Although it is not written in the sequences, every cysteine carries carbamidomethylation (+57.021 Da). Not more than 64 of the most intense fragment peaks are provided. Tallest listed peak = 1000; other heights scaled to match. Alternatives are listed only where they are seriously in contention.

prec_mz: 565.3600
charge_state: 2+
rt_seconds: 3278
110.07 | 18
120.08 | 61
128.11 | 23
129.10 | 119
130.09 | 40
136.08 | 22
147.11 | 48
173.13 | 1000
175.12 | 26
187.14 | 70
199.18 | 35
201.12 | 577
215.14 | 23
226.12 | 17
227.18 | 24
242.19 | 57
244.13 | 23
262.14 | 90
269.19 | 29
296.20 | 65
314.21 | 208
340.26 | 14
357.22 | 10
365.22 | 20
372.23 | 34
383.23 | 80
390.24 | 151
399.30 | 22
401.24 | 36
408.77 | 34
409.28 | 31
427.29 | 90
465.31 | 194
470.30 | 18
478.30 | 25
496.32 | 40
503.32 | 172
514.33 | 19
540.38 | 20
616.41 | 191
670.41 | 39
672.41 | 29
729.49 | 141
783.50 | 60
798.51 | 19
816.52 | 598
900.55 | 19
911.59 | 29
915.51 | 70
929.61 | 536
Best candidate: SIISLLLKDK (confidence 90%)
Modifications: none
Elemental formula: C52H96N12O15
Theoretical neutral mass: 1128.7118 Da
Backbone bonds with an ion: 8 of 9
From protein: Tyrosine-protein phosphatase non-receptor type 9 (PTPN9, P43378)
Location: 200-209
Measured neutral mass: 1128.705 Da
Order not shown by the fragments: S1-I2
Fragment matches: 173.13: a2 | 816.52: y7 | 201.12: b2 | 929.61: y8 | 314.21: b3 | 465.31: y8++ | 616.41: y5 | 503.32: y4 | 390.24: y3 | 729.49: y6 | 129.10: y1-H2O | 427.29: internal IISL | 262.14: y2 | 383.23: b4-H2O | 296.20: b3-H2O | 242.19: internal LK | 147.11: y1 | 496.32: b5-H2O | 130.09: y1-NH3 | 401.24: b4 | 199.18: internal II-CO | 372.23: y3-H2O | 408.77: y7++ | 911.59: y8-H2O | 227.18: internal II | 244.13: y2-H2O | 514.33: b5 | 798.51: y7-H2O | 470.30: internal LLKD | 340.26: internal LLL | 357.22: internal LKD

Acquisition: The biological material was derived from Homo sapiens. Ion dissociation was performed by HCD.